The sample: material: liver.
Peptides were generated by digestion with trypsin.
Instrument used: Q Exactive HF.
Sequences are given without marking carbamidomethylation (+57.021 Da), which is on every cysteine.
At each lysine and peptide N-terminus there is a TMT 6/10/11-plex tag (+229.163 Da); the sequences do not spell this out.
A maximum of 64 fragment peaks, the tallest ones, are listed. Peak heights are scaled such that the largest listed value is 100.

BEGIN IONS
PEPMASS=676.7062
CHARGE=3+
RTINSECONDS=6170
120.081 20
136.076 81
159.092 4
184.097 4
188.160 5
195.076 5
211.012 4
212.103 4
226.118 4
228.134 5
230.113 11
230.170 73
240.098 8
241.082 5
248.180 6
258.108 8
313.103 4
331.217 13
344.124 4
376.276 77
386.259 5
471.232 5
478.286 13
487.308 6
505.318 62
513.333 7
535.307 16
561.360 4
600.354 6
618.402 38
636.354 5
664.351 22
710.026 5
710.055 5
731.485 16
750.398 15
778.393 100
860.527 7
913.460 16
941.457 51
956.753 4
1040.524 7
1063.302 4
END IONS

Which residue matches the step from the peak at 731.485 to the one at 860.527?
The gap comes to 129.042. The residue that fits is glutamate (E), residue mass 129.043.

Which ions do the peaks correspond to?
y1 (376.276), y2 (505.318), y3 (618.402), y4 (731.485), y5 (860.527), b1 (331.217), b2 (478.286), b3 (535.307), b4 (664.351), b5 (778.393), b6 (941.457), b7 (1040.524), y2-H2O (487.308), a4 (636.354), a5 (750.398), a6 (913.460), int(VQ) (228.134), int(QE-CO) (230.113), int(QE-H2O) (240.098), int(QE) (258.108), immonium F (120.081), immonium Y (136.076), whole tag (230.170)

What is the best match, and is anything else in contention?
TFGENYVQELLEK, 99%

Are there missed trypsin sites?
None present.

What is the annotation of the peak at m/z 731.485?
The ion at m/z 731.485 is y4, corresponding to the last 4 residues (LLEK), charge 1+.

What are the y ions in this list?
y1, y2, y3, y4 and y5.